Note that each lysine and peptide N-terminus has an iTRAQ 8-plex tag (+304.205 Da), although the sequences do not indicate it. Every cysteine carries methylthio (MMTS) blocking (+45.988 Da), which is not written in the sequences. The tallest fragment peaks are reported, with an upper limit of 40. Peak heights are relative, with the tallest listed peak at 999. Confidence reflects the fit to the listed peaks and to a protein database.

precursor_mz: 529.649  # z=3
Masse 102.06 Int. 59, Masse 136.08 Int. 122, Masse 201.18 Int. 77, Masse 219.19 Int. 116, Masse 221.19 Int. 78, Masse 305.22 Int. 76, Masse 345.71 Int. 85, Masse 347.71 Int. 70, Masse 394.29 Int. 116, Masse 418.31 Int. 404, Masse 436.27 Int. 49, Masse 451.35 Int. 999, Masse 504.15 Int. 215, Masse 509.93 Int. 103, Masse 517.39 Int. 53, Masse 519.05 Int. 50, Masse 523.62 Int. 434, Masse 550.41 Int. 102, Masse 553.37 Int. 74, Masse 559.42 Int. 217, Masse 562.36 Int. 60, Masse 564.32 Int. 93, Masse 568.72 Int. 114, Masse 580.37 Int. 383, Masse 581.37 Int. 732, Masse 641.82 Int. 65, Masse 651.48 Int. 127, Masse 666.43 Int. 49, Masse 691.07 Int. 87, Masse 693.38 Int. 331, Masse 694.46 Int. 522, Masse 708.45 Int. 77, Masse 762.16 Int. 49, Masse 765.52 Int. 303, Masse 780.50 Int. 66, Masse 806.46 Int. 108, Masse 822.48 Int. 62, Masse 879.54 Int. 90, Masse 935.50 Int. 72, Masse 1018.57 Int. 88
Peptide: LYLANQEK (very high, 99%)
PTMs: only the fixed ones
Molecular formula: C58[13C]14H119N17[15N]2O20
Calculated mass: 1585.9289 Da
Intensity explained: 69%
Cleavages seen: 7 of 7
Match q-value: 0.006
Precursor neutral mass: 1585.925 Da
Residues whose order the peaks leave open: none
Marked peaks:
- 136.08: imm Y
- 347.71: b3²⁺
- 418.31: b1
- 451.35: y1
- 504.15: y6²⁺ or b6²⁺
- 523.62: prec-H2O³⁺
- 553.37: a2
- 562.36: y2-H2O
- 564.32: b2-NH3
- 568.72: b7²⁺
- 580.37: y2
- 581.37: b2
- 666.43: a3
- 694.46: b3
- 708.45: y3
- 765.52: b4
- 822.48: y4
- 879.54: b5

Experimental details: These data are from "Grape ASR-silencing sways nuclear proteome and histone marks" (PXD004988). Taxonomy: Vitis vinifera. Protease for the digest: trypsin. Which instrument? LTQ Orbitrap Velos. Fragment tolerance: 0.5 m/z.